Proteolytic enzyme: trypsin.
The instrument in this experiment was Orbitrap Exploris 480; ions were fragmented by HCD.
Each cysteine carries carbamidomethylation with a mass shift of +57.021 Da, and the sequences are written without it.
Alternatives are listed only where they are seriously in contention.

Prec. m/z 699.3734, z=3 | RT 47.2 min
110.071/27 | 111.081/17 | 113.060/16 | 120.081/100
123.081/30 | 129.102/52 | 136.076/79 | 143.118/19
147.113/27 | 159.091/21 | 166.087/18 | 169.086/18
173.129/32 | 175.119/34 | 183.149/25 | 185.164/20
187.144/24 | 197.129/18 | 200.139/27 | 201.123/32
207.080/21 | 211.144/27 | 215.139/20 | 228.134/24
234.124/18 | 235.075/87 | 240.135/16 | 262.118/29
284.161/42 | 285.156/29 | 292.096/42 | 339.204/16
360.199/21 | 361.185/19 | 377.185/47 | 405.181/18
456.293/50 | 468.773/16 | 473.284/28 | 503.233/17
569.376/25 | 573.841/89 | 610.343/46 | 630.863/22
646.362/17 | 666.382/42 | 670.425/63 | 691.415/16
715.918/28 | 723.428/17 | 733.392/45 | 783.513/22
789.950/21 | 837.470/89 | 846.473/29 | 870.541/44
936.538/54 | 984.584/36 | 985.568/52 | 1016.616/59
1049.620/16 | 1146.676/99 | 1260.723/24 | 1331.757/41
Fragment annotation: 175.119 -> y1 +R; 360.199 -> y3 +QG; 473.284 -> y4 +L; 610.343 -> y5 +H; 723.428 -> y6 +I; 837.470 -> y7 +N; 936.538 -> y8 +V; 468.773 -> y8++; 1049.620 -> y9 +L; 1146.676 -> y10 +P; 573.841 -> y10++; 1260.723 -> y11 +N; 630.863 -> y11++; 1331.757 -> y12 +A; 666.382 -> y12++; 715.918 -> y13++ +V; 846.473 -> y15++ +NF; 235.075 -> b2 +M(ox)S; 292.096 -> b3 +G; 405.181 -> b4 +I; 207.080 -> a2; 377.185 -> a4; 183.149 -> int PL-CO; 200.139 -> int IN-CO; 211.144 -> int PL; 228.134 -> int IN; 234.124 -> int NF-CO; 262.118 -> int NF; 285.156 -> int GIN; 361.185 -> int NFV; 110.071 -> immonium H; 120.081 -> immonium F
Possible peptides:
1. M(ox)SGINFVANPLVNIHLQGR | confident
Chemical formula: C92H150N28O26S; Monoisotopic mass: 2095.0997 Da; Precursor error: -0.6 ppm; Share of listed intensity explained: 56%; Cleavages seen: 15 of 18; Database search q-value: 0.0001; Measured neutral mass: 2095.098 Da; Stretches of unproven order: M1-S2, N5-F6, Q17-G18